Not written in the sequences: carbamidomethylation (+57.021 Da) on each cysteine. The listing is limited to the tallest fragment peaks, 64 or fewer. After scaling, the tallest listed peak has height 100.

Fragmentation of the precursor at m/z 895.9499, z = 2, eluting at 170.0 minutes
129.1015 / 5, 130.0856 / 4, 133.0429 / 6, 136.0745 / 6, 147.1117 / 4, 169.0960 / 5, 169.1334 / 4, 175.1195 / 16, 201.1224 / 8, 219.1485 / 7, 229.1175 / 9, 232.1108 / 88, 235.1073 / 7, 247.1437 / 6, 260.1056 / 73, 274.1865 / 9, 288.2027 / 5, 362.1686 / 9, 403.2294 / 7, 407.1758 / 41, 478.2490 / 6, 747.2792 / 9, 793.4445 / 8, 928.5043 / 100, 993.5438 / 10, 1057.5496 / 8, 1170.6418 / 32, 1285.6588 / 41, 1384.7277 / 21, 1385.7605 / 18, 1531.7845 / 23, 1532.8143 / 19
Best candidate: CVFVDLEPTVIDEVR (prob. 99%)
Calculated mass: 1789.8920 Da
Share of listed intensity explained: 82%
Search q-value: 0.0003
Measured neutral mass: 1789.885 Da
Peak labels: 175.1195 [y1] | 274.1865 [y2] | 403.2294 [y3] | 928.5043 [y8] | 1057.5496 [y9] | 1170.6418 [y10] | 1285.6588 [y11] | 1384.7277 [y12] | 1531.7845 [y13] | 260.1056 [b2] | 407.1758 [b3] | 133.0429 [a1] | 232.1108 [a2] | 201.1224 [int(TV)] | 219.1485 [int(VF-CO)] | 229.1175 [int(DL)] | 247.1437 [int(VF)] | 362.1686 [int(FVD)]

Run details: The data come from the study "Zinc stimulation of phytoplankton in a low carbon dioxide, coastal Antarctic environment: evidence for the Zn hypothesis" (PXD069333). Shipboard incubation experiments with natural coastal Antarctic phytoplankton communities tested whether zinc, iron and vitamin B12 limit growth. Seawater was amended with iron, zinc, B12, combinations, or the iron chelator desferrioxamine B, and the biomass was analysed by metaproteomics to detect zinc and iron stress proteins. Sample details: organism: marine phytoplankton community (marine metagenome); material: seawater particulate biomass on GFF filter; setting: coastal Antarctic surface ocean, shipboard incubation. Proteolysis was carried out with trypsin. Instrument of acquisition: Orbitrap Fusion.